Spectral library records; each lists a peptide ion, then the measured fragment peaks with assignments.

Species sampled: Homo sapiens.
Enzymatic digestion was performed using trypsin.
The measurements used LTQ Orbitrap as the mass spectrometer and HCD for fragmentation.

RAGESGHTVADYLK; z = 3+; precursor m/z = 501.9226
1) 110.07 ... 28 imm. H
2) 129.10 ... 24 y1-18
3) 130.09 ... 24 y1-17
4) 136.08 ... 16 imm. Y
5) 144.08 ... 14
6) 147.11 ... 29 y1
7) 167.06 ... 16
8) 197.13 ... 11
9) 215.14 ... 16
10) 260.08 ... 12
11) 299.06 ... 51
12) 334.17 ... 24
13) 348.17 ... 27 b7^2
14) 359.03 ... 11
15) 375.69 ... 14
16) 389.12 ... 14
17) 389.69 ... 24 b8-18^2
18) 398.69 ... 31 b8^2
19) 415.04 ... 17
20) 423.26 ... 14 y3
21) 425.22 ... 10
22) 439.22 ... 15 b9-18^2
23) 448.22 ... 12 b9^2
24) 483.74 ... 16 b10^2
25) 493.77 ... 17
26) 495.92 ... 35 p-18^3
27) 496.26 ... 39 p-17^3
28) 521.23 ... 12
29) 532.25 ... 29 b11-18^2
30) 541.26 ... 100 b11^2
31) 558.26 ... 31 b6
32) 608.79 ... 16
33) 609.32 ... 14
34) 620.31 ... 14
35) 676.33 ... 14
36) 688.38 ... 17
37) 695.33 ... 14 b7
38) 708.40 ... 14 y6
39) 760.40 ... 19
40) 809.44 ... 19 y7
Estimated confidence: 0.99

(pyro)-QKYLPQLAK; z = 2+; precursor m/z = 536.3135
1) 120.08 ... 4
2) 129.10 ... 13 y1-18
3) 130.09 ... 3 y1-17
4) 136.08 ... 6 imm. Y
5) 147.11 ... 5 y1
6) 149.05 ... 17
7) 155.07 ... 4
8) 167.06 ... 10
9) 218.15 ... 4 y2
10) 221.09 ... 5
11) 222.13 ... 4 b2-18
12) 223.06 ... 7
13) 239.10 ... 6
14) 240.14 ... 16 b2
15) 281.05 ... 33
16) 287.08 ... 23
17) 288.09 ... 25
18) 299.06 ... 100
19) 305.09 ... 5
20) 306.10 ... 7
21) 331.23 ... 4 y3
22) 339.20 ... 4 int LPQ
23) 341.02 ... 3
24) 344.98 ... 7
25) 353.22 ... 5
26) 359.03 ... 14
27) 375.20 ... 4 a3
28) 385.19 ... 10 b3-18
29) 403.20 ... 13 b3
30) 410.24 ... 7 int PQLA
31) 415.04 ... 40
32) 488.29 ... 8
33) 503.11 ... 15
34) 516.28 ... 8 b4
35) 556.35 ... 48 y5
36) 563.28 ... 6
37) 619.76 ... 3
38) 669.43 ... 9 y6
39) 832.50 ... 9 y7
40) 898.29 ... 3
Estimated confidence: 0.99

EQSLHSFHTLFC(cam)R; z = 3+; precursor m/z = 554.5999
1) 110.07 ... 74 imm. H
2) 129.07 ... 51
3) 175.12 ... 22 y1
4) 225.10 ... 17 int HS
5) 240.10 ... 46 b2-18
6) 260.20 ... 14
7) 327.13 ... 29 b3-18
8) 338.18 ... 23 int SLH
9) 396.53 ... 15
10) 405.14 ... 85
11) 408.20 ... 20 y6-18^2
12) 417.21 ... 27 y6^2
13) 419.71 ... 13
14) 419.96 ... 24
15) 460.72 ... 28
16) 474.72 ... 20 b8-18^2
17) 482.22 ... 61 y3
18) 499.91 ... 17
19) 525.25 ... 34 b9-18^2
20) 534.26 ... 35 y8^2
21) 536.92 ... 35
22) 542.59 ... 80
23) 542.93 ... 100
24) 548.60 ... 66 p-18^3
25) 577.28 ... 14 b5-18
26) 593.78 ... 46 y9-18^2
27) 595.30 ... 63 y4
28) 602.79 ... 46 y9^2
29) 603.29 ... 52 y9^2 isotope
30) 693.85 ... 21 y11-18^2
31) 694.34 ... 23 y11-18^2 isotope
32) 696.35 ... 94 y5
33) 702.85 ... 74 y11^2
34) 793.36 ... 17
35) 811.38 ... 16 b7-18
36) 833.41 ... 39 y6
37) 849.39 ... 31
38) 980.48 ... 28 y7
39) 1049.51 ... 13 y8-18
40) 1067.51 ... 34 y8
Estimated confidence: 0.99